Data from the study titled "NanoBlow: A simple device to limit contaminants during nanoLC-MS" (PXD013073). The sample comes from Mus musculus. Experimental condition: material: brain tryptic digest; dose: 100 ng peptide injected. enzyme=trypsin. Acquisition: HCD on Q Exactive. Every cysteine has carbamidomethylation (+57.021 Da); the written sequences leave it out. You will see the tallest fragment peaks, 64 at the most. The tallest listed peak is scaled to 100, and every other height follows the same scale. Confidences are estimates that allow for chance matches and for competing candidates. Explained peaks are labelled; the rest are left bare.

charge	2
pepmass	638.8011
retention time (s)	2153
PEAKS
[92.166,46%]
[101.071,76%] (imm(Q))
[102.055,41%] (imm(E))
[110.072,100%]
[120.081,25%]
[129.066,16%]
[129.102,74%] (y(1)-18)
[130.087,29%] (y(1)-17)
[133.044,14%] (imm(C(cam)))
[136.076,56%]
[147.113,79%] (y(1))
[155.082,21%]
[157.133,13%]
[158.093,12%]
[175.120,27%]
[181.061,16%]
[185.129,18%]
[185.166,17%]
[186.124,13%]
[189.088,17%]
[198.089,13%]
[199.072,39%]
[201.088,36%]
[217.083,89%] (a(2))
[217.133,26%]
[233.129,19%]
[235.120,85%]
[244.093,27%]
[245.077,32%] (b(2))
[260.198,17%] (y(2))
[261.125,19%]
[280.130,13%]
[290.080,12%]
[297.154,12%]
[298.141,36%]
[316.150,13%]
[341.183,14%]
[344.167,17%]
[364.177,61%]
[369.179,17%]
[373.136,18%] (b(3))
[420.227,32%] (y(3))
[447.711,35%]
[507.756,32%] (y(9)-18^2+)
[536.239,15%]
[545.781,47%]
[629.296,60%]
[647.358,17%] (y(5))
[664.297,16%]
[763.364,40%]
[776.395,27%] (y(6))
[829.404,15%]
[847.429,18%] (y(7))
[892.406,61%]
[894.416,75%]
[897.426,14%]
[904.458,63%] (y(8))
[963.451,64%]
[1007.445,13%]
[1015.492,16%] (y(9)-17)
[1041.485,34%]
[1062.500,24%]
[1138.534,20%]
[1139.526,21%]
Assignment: DEQGAENLCIK, 0.99
PTMs: only the fixed ones | Monoisotopic mass: 1275.5765 Da | Error: +8.7 ppm | Matched intensity: 32% | Bonds covered: 8 of 10 | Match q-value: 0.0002 | Protein match: Phosphatidylinositol 4-kinase alpha (Pi4ka, E9Q3L2) | Order not shown by the fragments: D1-E2, N7-L8
Another precursor seems to contribute: ESVAEVQEMEK (2+, m/z 639.80): 316.150 b(3) | 536.239 y(4) | 664.297 y(5) | 763.364 y(6) | 892.406 y(7) | 963.451 y(8)